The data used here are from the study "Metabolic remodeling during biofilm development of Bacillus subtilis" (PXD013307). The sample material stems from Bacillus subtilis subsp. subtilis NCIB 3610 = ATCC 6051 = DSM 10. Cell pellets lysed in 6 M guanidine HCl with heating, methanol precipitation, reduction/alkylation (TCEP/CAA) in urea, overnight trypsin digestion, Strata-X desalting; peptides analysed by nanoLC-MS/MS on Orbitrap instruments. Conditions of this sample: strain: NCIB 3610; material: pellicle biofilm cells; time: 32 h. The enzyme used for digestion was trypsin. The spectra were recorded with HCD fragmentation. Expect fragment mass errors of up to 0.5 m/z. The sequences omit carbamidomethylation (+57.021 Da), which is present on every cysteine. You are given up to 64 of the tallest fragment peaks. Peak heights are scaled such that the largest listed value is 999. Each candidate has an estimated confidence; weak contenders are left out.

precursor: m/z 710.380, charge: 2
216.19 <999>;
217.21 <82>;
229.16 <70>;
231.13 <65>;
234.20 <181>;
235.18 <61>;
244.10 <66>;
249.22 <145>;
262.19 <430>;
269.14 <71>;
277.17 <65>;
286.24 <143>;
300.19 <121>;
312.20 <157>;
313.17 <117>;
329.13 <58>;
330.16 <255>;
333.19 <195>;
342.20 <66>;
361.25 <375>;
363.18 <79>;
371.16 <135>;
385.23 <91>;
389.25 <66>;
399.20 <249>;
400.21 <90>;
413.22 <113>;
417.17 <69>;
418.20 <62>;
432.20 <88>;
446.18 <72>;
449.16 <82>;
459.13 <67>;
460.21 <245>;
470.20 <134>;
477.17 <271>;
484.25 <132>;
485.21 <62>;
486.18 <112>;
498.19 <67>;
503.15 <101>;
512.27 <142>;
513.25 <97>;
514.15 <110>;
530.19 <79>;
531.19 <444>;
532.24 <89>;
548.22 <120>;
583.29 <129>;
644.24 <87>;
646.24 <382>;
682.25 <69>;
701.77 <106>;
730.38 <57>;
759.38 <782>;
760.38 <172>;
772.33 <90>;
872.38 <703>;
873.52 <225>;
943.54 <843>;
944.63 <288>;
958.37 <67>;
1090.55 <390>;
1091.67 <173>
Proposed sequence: NTNFAIIDAVVDK - 0.99
Explained intensity: 67%
Backbone bonds with an ion: 9 of 12
Organism: Bacillus subtilis
Ion assignments: 216.19 is b2, 244.10 is y2-H2O, 262.19 is y2, 312.20 is b3-H2O, 330.16 is b3, 361.25 is y3, 449.16 is a4, 459.13 is b4-H2O, 460.21 is y4 or b4-NH3, 477.17 is b4, 514.15 is y5-NH3, 530.19 is b5-H2O, 531.19 is y5, 532.24 is y5 13C, 548.22 is b5, 644.24 is b6-NH3, 646.24 is y6, 759.38 is y7, 760.38 is y7 13C, 872.38 is y8, 873.52 is y8 13C, 943.54 is y9, 944.63 is y9 13C, 1090.55 is y10, 1091.67 is y10 13C